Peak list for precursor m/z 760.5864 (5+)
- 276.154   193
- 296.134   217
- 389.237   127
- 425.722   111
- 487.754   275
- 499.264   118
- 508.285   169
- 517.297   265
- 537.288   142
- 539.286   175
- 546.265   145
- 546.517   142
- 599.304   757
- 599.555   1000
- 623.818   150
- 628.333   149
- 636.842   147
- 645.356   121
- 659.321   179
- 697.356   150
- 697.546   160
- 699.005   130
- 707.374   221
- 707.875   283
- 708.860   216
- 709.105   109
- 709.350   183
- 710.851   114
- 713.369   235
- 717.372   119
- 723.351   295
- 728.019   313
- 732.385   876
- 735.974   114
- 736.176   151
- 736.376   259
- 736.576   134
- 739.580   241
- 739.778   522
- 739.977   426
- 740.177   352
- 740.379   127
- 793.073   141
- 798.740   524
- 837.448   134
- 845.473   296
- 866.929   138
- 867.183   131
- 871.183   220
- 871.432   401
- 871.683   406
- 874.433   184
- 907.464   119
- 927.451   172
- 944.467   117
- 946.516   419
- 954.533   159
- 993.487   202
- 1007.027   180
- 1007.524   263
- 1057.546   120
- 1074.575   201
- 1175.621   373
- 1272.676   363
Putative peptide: not identified
Measured neutral mass: 3797.896 Da

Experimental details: Sample conditions: material: liver. Proteins were cut into peptides with trypsin. The spectra were recorded with HCD fragmentation.